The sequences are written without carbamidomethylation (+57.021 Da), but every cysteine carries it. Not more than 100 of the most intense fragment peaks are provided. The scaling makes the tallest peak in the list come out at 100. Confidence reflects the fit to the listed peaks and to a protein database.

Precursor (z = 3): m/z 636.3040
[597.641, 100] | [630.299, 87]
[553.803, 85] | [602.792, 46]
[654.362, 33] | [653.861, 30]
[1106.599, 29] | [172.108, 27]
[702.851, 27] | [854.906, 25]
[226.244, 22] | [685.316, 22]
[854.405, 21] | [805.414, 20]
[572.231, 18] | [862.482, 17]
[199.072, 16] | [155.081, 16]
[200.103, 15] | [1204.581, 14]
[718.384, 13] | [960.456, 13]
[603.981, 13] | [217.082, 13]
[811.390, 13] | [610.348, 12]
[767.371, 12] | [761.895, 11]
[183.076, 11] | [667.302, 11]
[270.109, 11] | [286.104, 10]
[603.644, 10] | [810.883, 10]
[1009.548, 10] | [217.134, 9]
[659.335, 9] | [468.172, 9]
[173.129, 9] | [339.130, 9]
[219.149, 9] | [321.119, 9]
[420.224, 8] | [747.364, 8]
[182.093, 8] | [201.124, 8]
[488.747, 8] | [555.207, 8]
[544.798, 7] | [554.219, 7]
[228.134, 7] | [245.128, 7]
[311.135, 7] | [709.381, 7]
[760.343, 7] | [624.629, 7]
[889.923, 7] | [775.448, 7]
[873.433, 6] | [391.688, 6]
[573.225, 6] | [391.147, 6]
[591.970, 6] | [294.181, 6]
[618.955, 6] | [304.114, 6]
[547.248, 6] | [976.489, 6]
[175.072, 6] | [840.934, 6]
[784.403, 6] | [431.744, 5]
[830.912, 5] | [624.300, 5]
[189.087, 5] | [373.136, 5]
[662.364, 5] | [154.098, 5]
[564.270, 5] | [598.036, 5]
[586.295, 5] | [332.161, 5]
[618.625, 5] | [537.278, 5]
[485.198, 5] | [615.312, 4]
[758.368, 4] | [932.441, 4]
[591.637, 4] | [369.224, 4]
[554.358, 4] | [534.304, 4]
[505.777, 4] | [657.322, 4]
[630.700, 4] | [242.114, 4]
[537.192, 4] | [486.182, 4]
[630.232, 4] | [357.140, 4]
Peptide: QASSESLPFSLNKGS(ph)FK
Reliability: near certain
PTMs: phosphorylation on S15
Molecular formula: C81H128N21O30P
Intensity explained: 68%
Precursor neutral mass: 1905.890 Da
Order not fixed by the main ion series: P8-F9, S10-L11, N12-S15, F16-K17
Assigned peaks:
294.181 → y2
760.343 → y6
960.456 → y8
1204.581 → y10
602.792 → y10++
659.335 → y11++
702.851 → y12++
767.371 → y13++
810.883 → y14++
854.405 → y15++
889.923 → y16++
200.103 → b2
420.224 → y4-H3PO4
662.364 → y6-H3PO4
775.448 → y7-H3PO4
862.482 → y8-H3PO4
431.744 → y8-H3PO4++
1009.548 → y9-H3PO4
1106.599 → y10-H3PO4
553.803 → y10-H3PO4++
610.348 → y11-H3PO4++
653.861 → y12-H3PO4++
718.384 → y13-H3PO4++
761.895 → y14-H3PO4++
805.414 → y15-H3PO4++
840.934 → y16-H3PO4++
182.093 → b2-H2O
183.076 → b2-NH3
270.109 → b3-NH3
357.140 → b4-NH3
485.198 → b5-H2O
486.182 → b5-NH3
572.231 → b6-H2O
685.316 → b7-H2O
172.108 → a2
603.644 → parent-H3PO4+++
630.299 → parent-H2O+++
173.129 → internal SL-CO
175.072 → internal SS
189.087 → internal SE-CO
199.072 → internal SE-H2O
201.124 → internal SL
217.082 → internal SE
217.134 → internal PF-CO
228.134 → internal LN
245.128 → internal PF
286.104 → internal SSE-H2O
304.114 → internal SSE
332.161 → internal PFS
391.147 → internal SSES
603.981 → parent-H3PO4+++ M+1
654.362 → y12-H3PO4++ M+1
811.390 → y14++ M+1
854.906 → y15++ M+1

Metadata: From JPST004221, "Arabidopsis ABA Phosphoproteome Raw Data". Species: Arabidopsis thaliana. Sample details: strain: Col-0; genotype: wild type; material: shoot; treatment: abscisic acid (ABA); dose: 50 µM; time: 90 min; extract: phosphopeptide enrichment (HAMMOC). For digestion, trypsin was used. Tandem mass spectra were obtained on Q Exactive by means of HCD fragmentation.